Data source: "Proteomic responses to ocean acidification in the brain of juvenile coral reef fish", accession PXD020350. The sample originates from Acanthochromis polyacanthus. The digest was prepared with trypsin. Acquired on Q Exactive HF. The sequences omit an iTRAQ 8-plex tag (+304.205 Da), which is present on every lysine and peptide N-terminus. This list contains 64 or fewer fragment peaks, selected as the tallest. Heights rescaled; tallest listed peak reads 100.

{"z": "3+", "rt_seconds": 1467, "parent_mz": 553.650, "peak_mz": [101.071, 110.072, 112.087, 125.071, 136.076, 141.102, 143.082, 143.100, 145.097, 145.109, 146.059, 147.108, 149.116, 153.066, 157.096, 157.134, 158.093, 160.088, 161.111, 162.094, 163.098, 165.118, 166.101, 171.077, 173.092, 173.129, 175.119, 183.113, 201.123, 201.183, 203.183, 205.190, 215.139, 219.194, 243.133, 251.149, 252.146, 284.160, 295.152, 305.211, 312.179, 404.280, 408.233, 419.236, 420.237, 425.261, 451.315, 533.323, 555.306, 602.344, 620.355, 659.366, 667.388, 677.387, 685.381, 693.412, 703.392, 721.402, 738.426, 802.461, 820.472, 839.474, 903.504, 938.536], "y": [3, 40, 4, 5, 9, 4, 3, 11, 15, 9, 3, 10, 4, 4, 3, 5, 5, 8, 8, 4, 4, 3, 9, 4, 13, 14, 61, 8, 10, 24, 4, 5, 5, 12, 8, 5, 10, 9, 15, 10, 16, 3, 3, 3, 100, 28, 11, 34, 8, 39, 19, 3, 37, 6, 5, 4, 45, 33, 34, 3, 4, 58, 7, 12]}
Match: DISTVTALELHR (prob. 99%)
Formula: C65[13C]7H123N20[15N]O23
Calculated monoisotopic mass: 1657.9306 Da
Intensity explained: 77%
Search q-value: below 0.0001
Neutral mass: 1657.928 Da
Residues the ladder does not order: L8-E9
Fragment matches:
420.237 → b1
175.119 → y1
839.474 → y7
703.392 → b4-H2O
110.072 → imm. H
602.344 → b3-H2O
667.388 → y5
533.323 → b2
738.426 → y6
721.402 → b4
425.261 → y3
620.355 → b3
312.179 → y2
295.152 → y2-NH3
145.097 → int TA-CO
173.129 → int IS-CO
173.092 → int TA
938.536 → y8
201.123 → int IS
305.211 → whole tag
555.306 → y10-NH3²⁺
183.113 → int IS-H2O
243.133 → int LE
903.504 → b6-H2O
215.139 → int LE-CO
158.093 → y1-NH3
251.149 → int LH
112.087 → imm. R-NH3
820.472 → b5
693.412 → a4
802.461 → b5-H2O
408.233 → y3-NH3